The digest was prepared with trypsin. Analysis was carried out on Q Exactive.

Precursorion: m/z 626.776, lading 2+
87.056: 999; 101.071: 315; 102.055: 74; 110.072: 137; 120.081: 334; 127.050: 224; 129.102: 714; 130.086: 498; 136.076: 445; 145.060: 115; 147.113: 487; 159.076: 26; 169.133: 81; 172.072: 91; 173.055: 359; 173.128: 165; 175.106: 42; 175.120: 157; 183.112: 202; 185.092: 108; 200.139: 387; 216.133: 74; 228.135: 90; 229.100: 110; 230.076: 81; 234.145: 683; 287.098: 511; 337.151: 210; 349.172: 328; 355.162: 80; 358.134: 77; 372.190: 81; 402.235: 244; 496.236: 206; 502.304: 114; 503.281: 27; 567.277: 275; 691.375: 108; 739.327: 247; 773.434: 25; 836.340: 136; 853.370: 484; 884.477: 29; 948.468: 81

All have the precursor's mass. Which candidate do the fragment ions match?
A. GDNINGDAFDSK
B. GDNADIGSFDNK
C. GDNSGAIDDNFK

Answer: A
Matched b and y fragment ions: 9 for A, 4 for B and 3 for C.

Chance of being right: 99%
Fragment annotation: 87.06 Imm-N | 120.08 Imm-F | 129.10 y1-H2O | 130.09 y1-NH3 | 145.06 a2 | 147.11 y1 | 172.07 NG internal | 173.06 b2 | 200.14 NI-CO internal | 216.13 y2-H2O | 228.14 NI internal | 230.08 DN internal | 234.15 y2 | 287.10 b3 | 349.17 y3 | 358.13 NGDA internal | 496.24 y4 | 567.28 y5 | 739.33 y7 | 836.34 y8-NH3 | 853.37 y8